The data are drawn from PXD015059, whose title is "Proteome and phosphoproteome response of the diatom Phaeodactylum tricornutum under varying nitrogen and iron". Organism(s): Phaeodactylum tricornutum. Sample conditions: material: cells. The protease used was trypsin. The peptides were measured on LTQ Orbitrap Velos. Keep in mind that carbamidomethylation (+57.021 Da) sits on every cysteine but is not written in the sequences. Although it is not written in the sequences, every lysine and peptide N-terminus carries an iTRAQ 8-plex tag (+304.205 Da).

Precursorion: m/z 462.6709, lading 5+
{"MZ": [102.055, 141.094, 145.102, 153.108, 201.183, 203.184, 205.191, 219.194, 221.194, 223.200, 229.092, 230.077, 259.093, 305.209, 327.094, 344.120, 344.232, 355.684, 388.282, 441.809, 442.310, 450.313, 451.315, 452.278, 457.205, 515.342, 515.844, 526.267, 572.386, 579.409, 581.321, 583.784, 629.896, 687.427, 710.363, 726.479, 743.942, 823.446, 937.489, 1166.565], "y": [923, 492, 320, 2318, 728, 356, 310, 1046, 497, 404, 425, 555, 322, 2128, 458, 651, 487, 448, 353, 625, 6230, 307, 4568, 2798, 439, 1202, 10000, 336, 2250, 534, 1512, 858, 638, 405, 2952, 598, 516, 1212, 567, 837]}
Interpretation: FEELNNDLFKK
Assignment confidence: 0.99
Modifications: only the fixed ones | Precursor mass error: -0.6 ppm | Intensity explained: 76% | Cleavages seen: 10 of 10 | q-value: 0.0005 | Taxon: Phaeodactylum tricornutum | Order not fixed by the main ion series: none
Ion assignments: 515.844 is y3^2, 442.310 is y2^2, 451.315 is y1, 710.363 is b3, 452.278 is b1, 572.386 is y4^2, 305.209 is cleaved tag, 581.321 is b2, 823.446 is b4, 102.055 is imm E, 1166.565 is b7, 344.120 is NND internal, 629.896 is y5^2, 937.489 is b5, 230.077 is ND internal, 743.942 is y7^2, 344.232 is y3^3, 457.205 is LNND internal, 229.092 is NN internal, 259.093 is EE internal